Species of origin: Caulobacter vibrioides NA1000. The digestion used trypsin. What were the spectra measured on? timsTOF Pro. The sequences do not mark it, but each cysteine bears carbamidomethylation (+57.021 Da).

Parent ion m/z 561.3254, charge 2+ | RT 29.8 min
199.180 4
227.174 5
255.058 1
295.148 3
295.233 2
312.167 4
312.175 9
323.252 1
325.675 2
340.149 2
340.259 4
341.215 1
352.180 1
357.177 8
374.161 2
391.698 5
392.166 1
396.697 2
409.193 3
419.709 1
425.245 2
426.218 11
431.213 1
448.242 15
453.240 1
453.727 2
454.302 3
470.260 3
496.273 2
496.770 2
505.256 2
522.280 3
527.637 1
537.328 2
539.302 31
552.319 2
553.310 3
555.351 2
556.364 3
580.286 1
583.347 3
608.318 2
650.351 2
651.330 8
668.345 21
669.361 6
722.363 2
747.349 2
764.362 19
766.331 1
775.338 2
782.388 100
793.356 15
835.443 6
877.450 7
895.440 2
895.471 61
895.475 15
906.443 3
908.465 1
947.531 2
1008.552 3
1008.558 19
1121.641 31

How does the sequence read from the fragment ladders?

The 2+ precursor ion, m/z 561.3254, has neutral mass 1120.636 Da.

y series | from C-terminus | start H2O + H+ (19.018):
y2 312.175: +293.157 = tentatively H + R, order unknown
y3 426.218: +114.043 = N
y4 539.302: +113.084 = L/I
y5 668.345: +129.043 = E
y6 782.388: +114.043 = N
y7 895.475: +113.087 = L/I
y8 1008.558: +113.083 = L/I
Mass difference, last y ion to MH+: 113.09 = L/I

The b series goes from the N-terminus, and its starting value is a proton (1.007):
b2 227.174: +226.167 = a gap consistent with L/I + L/I
b3 340.259: +113.085 = L/I
b4 454.302: +114.043 = N
b5 583.347: +129.045 = E
b? 947.531: +364.184 = a stretch that the mass alone does not identify
Mass difference, last b ion to MH+ minus H2O: 156.10 = R

Joining the ladders at b 947.531 and y 312.175: 137.06 = H

Matched to LLINELNHR, 1120.635 Da calc. The masses do not tell L from I, so that choice is not read from the ladders.

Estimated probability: 0.99
Assignments: y6 782.388 | p 1121.641 | y4 539.302 | y5 668.345 | y8 1008.558 | y7 895.475 | y7++ 448.242 | y3 426.218 | y2 312.175 | y5-NH3 651.330 | int. INE 357.177 | y7-H2O 877.450 | y6++ 391.698 | b2 227.174 | b3 340.259 | a2 199.180 | y3-NH3 409.193 | int. LINE 470.260 | b4 454.302 | y2-NH3 295.148 | b5 583.347 | y4-NH3 522.280 | y8-NH3++ iso1 496.770 | y5-H2O++ 325.675 | a5 555.351 | b8 947.531 | y8-NH3++ 496.273 | p-H2O++ 552.319 | int. LIN 341.215